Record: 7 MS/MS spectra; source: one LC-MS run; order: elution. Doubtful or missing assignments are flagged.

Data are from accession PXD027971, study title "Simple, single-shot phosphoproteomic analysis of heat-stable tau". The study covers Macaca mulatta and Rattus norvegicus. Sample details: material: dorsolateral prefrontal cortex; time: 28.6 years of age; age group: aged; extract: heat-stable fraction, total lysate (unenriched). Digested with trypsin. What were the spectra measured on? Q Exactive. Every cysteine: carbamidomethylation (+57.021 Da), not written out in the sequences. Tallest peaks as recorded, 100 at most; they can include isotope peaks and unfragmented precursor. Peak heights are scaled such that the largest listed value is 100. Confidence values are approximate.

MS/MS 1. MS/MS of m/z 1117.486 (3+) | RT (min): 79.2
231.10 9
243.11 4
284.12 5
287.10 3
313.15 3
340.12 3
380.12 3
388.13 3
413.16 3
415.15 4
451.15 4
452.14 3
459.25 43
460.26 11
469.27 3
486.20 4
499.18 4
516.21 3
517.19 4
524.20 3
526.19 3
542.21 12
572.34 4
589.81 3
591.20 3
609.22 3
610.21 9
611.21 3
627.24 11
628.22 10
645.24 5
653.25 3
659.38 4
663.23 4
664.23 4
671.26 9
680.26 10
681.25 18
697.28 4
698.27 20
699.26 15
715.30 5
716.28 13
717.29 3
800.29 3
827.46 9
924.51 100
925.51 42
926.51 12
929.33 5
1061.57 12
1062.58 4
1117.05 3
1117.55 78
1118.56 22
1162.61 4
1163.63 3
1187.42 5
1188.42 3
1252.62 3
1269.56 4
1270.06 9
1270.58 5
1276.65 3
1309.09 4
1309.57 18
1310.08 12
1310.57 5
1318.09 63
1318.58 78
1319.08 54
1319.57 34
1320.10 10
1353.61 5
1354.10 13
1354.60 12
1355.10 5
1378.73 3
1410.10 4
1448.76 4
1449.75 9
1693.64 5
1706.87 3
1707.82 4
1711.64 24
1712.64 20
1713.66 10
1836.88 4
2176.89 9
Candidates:
1. TEGNN[Deamidated]QAPGEEEEEEEEATNTHPPASLPSQK	tentative
2. TEGN[Deamidated]NQAPGEEEEEEEEATNTHPPASLPSQK	tentative
These differ only in where the modification sits.
Annotated peaks under the best match: 924.51 y9 | 1318.58 y24 2+ M+1 | 1318.09 y24 2+ | 1319.08 y24 2+ M+2 | 459.25 y4 | 925.51 y9 M+1 | 1319.57 y24 2+ M+3 | 698.27 b7-H2O | 1309.57 y24-NH3 2+ | 699.26 b7-NH3 | 1354.10 y25 2+ M+1 | 716.28 b7 | 1310.08 y24-NH3 2+ M+1 | 1354.60 y25 2+ M+2 | 926.51 y9 M+2 | 1061.57 y10 | 542.21 int PGEEE | 627.24 b6-H2O | 460.26 y4 M+1 | 628.22 b6-NH3 | 231.10 b2 | 827.46 y8 | 1270.06 y23 2+ M+1 | 284.12 int PGE | 1355.10 y25 2+ M+3 | 1310.57 y24-NH3 2+ M+2 | 645.24 b6 | 1353.61 y25 2+ | 1162.61 y11 | 499.18 b5-H2O | 517.19 b5 | 415.15 int GNN[Deamidated]Q | 572.34 y5 | 659.38 y6 | 1269.56 y23 2+ | 1062.58 y10 M+1 | 1309.09 y24-H2O 2+ | 1448.76 y14 | 1706.87 y16 | 1163.63 y11 M+1 | 1276.65 y12 | 287.10 int GNN[Deamidated] | 413.16 int PGEE | 717.29 b7 M+1 | 388.13 int EEE | 313.15 int PSQ

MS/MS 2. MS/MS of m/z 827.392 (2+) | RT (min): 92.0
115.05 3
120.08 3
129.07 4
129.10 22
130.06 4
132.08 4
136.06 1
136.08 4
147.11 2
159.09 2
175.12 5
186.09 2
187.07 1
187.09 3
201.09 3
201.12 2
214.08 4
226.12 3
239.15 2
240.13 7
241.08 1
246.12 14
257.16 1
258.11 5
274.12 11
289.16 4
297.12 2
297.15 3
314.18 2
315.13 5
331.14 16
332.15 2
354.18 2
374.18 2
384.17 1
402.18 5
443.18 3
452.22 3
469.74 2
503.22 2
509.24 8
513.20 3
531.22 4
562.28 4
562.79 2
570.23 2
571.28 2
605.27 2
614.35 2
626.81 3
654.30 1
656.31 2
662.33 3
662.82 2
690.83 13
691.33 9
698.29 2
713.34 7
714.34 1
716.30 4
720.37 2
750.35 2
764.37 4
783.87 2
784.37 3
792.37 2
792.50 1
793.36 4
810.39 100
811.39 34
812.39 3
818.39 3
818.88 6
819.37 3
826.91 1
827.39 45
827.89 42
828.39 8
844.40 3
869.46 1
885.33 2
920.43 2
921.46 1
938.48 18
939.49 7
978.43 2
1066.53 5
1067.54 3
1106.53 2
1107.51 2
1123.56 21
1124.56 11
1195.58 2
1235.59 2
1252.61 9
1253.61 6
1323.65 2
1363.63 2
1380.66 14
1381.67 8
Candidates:
1. SWGAEGQKPGFGYGGR	confident
Annotated peaks: 810.39 y8 | 827.39 prec 2+ | 827.89 prec 2+ M+1 | 811.39 y8 M+1 | 1123.56 y11 | 938.48 y9 | 331.14 b3 | 246.12 a2 | 1380.66 y14 | 690.83 y14 2+ | 1124.56 y11 M+1 | 274.12 b2 | 1252.61 y12 | 691.33 y14 2+ M+1 | 828.39 prec 2+ M+2 | 509.24 y5 | 1381.67 y14 M+1 | 939.49 y9 M+1 | 713.34 y7 | 1253.61 y12 M+1 | 818.88 prec-NH3 2+ | 402.18 b4 | 1066.53 y10 | 175.12 y1 | 315.13 int EGQ | 258.11 int GAE | 531.22 b5 | 129.07 int GA | 289.16 y3 | 793.36 y8-NH3 | 136.08 Imm-Y | 716.30 b7 | 562.28 y11 2+ | 812.39 y8 M+2 | 120.08 Imm-F | 662.33 y13 2+ | 513.20 b5-H2O | 818.39 prec-H2O 2+ | 626.81 y12 2+ | 115.05 int GG | 452.22 y4 | 844.40 b8 | 1067.54 y10 M+1 | 201.09 int AE | 784.37 y15 2+ M+1 | 186.09 int GQ | 297.12 int EGQ-H2O | 662.82 y13 2+ M+1 | 1363.63 y14-NH3 | 698.29 b7-H2O | 374.18 a4 | 783.87 y15 2+ | 469.74 y9 2+ | 1323.65 y13 | 570.23 b6-H2O | 1106.53 y11-NH3 | 656.31 y6 | 503.22 a5 | 159.09 Imm-W | 1235.59 y12-NH3 | 562.79 y11 2+ M+1 | 714.34 y7 M+1 | 921.46 y9-NH3 | 257.16 int QK | 187.07 int EG | 384.17 b4-H2O

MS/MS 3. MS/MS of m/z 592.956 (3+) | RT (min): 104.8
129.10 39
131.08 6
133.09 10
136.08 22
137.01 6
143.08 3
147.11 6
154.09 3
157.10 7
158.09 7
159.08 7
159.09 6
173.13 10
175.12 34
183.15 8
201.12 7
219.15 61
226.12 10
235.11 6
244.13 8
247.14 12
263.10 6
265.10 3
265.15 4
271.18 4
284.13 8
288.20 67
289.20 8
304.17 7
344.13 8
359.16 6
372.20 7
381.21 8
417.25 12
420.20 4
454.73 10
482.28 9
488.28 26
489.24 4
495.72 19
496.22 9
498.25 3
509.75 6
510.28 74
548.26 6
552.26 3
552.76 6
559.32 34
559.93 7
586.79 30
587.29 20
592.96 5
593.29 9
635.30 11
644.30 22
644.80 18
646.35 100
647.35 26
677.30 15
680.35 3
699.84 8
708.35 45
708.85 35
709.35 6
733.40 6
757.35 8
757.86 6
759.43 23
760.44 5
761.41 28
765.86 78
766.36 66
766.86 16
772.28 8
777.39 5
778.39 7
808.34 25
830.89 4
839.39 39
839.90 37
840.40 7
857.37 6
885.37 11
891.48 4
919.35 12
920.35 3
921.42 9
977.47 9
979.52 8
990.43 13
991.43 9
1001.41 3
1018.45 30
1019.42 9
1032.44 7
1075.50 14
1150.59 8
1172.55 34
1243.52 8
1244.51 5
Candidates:
1. VFDKDGNGYISAAELR plus a sodium ion in place of a proton (+21.982 Da), site not determined	fairly confident
Annotated peaks: 646.35 y6 | 765.86 y14 2+ | 288.20 y2 | 766.36 y14 2+ M+1 | 219.15 a2 | 708.35 y13 2+ | 839.39 y15 2+ | 839.90 y15 2+ M+1 | 708.85 y13 2+ M+1 | 559.32 y5 | 175.12 y1 | 488.28 y4 | 647.35 y6 M+1 | 759.43 y7 | 644.30 y12 2+ | 136.08 Imm-Y | 644.80 y12 2+ M+1 | 766.86 y14 2+ M+2 | 417.25 y3 | 247.14 b2 | 173.13 int IS-CO | 979.52 y9 | 244.13 int DK | 699.84 y13-NH3 2+ | 757.35 y14-NH3 2+ | 1150.59 y11 | 289.20 y2 M+1 | 840.40 y15 2+ M+2 | 559.93 y15 3+ | 201.12 int IS | 159.08 int SA | 158.09 y1-NH3 | 131.08 int SA-CO | 757.86 y14-NH3 2+ M+1 | 263.10 int FD | 359.16 int SAAE | 235.11 int FD-CO | 709.35 y13 2+ M+2 | 760.44 y7 M+1 | 271.18 y2-NH3 | 143.08 int AA

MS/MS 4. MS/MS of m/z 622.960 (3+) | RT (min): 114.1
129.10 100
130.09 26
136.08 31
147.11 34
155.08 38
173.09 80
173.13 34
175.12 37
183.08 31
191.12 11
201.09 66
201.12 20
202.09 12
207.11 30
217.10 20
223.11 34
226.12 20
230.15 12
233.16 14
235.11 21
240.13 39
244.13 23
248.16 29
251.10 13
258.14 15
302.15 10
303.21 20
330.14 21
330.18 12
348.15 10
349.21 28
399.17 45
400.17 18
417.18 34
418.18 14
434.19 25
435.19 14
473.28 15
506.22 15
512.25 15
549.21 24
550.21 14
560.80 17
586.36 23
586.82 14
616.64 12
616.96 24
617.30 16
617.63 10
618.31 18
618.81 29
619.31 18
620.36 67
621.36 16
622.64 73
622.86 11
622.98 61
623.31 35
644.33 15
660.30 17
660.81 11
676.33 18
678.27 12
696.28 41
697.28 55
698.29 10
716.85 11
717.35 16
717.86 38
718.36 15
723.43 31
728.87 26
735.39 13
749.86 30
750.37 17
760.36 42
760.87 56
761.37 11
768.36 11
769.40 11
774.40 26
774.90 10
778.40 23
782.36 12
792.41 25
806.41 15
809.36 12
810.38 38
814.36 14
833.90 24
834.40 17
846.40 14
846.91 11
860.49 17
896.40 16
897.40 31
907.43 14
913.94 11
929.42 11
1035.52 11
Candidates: none found

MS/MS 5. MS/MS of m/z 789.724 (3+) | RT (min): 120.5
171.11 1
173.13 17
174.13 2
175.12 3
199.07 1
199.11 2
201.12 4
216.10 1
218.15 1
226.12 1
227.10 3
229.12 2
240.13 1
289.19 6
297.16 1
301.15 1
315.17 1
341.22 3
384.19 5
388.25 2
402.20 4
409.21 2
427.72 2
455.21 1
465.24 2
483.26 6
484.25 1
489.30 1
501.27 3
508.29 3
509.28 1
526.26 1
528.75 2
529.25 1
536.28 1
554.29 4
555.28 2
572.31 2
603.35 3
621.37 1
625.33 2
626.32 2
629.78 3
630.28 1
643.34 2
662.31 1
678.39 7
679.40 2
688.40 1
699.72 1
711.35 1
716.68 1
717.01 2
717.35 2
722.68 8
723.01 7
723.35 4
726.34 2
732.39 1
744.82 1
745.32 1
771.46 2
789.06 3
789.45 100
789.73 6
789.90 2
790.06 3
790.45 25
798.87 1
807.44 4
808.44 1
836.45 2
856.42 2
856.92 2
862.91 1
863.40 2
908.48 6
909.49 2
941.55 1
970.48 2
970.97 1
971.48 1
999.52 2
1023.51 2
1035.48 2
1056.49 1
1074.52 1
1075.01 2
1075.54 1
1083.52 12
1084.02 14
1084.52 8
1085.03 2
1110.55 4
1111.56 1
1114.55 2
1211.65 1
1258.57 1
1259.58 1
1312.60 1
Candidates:
1. SLPELDRDKSDSDTEGLVFSR selected as M+1	confident
Annotated peaks: 173.13 a2 | 1084.02 y19 2+ M+1 | 1083.52 y19 2+ | 1084.52 y19 2+ M+2 | 722.68 y19 3+ | 723.01 y19 3+ M+1 | 678.39 y6 | 908.48 y8 | 723.35 y19 3+ M+2 | 1110.55 y10 | 807.44 y7 | 201.12 b2 | 508.29 y4 | 175.12 y1 | 909.49 y8 M+1 | 1085.03 y19 2+ M+3 | 409.21 y3 | 1075.01 y19-NH3 2+ | 1023.51 y9 | 174.13 a2 M+1 | 970.48 y17 2+ | 679.40 y6 M+1 | 856.42 y15 2+ | 856.92 y15 2+ M+1 | 726.34 int PELDRD | 808.44 y7 M+1 | 1111.56 y10 M+1 | 1312.60 y12 | 970.97 y17 2+ M+1 | 971.48 y17 2+ M+2 | 1074.52 y19-H2O 2+ | 621.37 y5

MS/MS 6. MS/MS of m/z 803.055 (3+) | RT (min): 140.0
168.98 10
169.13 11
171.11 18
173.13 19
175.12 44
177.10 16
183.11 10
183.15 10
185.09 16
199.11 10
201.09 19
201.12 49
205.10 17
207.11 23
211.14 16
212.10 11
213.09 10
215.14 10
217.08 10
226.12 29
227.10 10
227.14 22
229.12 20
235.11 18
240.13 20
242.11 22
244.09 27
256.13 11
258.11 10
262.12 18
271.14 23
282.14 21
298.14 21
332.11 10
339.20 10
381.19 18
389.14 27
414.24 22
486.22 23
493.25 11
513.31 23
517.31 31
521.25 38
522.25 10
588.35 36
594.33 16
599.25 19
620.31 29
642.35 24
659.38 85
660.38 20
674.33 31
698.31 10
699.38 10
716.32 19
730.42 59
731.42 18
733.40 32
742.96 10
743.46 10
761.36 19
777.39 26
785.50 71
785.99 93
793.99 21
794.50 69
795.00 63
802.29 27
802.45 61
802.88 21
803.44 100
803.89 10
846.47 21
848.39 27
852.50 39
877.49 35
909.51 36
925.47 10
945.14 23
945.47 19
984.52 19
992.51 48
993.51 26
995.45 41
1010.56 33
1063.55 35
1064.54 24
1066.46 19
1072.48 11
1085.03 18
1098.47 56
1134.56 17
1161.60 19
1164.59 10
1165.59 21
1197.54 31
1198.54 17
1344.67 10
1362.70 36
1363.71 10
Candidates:
1. EVSWDVAEQPTTADFAAATLQR selected as M+1	fairly confident
2. EVSWDVAEQ[Deamidated]PTTADFAAATLQR	doubtful
The extra dalton could be deamidation or an isotope peak.
Annotated peaks under the best match: 659.38 y6 | 730.42 y7 | 201.12 a2 | 992.51 y9 | 175.12 y1 | 1362.70 y13 | 588.35 y5 | 877.49 y8 | 1063.55 y10 | 517.31 y4 | 389.14 int SWD | 993.51 y9 M+1 | 642.35 y6-NH3 | 486.22 int PTTAD | 1165.59 y11 M+1 | 298.14 b3-H2O | 660.38 y6 M+1 | 229.12 b2 | 716.32 b6 | 599.25 b5-H2O | 698.31 b6-H2O | 1344.67 y13-H2O | 1164.59 y11 | 1363.71 y13 M+1

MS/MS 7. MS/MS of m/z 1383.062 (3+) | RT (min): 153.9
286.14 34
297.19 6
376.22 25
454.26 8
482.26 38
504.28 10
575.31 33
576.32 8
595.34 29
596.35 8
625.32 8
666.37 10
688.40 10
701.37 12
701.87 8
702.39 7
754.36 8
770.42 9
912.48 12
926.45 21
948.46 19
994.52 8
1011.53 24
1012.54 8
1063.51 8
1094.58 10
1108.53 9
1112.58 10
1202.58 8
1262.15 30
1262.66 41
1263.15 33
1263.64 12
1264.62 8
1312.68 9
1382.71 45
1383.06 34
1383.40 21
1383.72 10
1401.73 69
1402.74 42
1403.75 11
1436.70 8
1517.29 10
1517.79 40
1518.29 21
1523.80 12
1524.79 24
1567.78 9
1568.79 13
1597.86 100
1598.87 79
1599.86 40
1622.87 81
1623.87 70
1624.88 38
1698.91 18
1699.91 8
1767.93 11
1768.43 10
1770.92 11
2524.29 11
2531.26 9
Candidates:
1. DGILTLANNVTPAKDVPPLSETEATPVPIKDMEIAQTQK selected as M+2	fairly confident
Annotated peaks: 1597.86 y14 | 1622.87 b16 | 1598.87 y14 M+1 | 1623.87 b16 M+1 | 1401.73 y12 | 1402.74 y12 M+1 | 1262.66 y23 2+ M+1 | 1517.79 y28 2+ M+1 | 1599.86 y14 M+2 | 482.26 b5-H2O | 1624.88 b16 M+2 | 286.14 b3 | 1263.15 y23 2+ M+2 | 575.31 y5 | 1262.15 y23 2+ | 595.34 b6-H2O | 376.22 y3 | 1524.79 b15 M+1 | 1518.29 y28 2+ M+2 | 1698.91 y15 | 1523.80 b15 | 701.37 y12 2+ | 912.48 b9 | 1263.64 y23 2+ M+3 | 1403.75 y12 M+2 | 1094.58 b11-H2O | 688.40 y6 | 504.28 y4 | 1112.58 b11 | 1517.29 y28 2+ | 666.37 b7-H2O | 2531.26 b25-NH3 | 1699.91 y15 M+1 | 701.87 y12 2+ M+1 | 994.52 b10-NH3 | 576.32 y5 M+1 | 1063.51 y9 | 454.26 int PIKD | 297.19 int PAK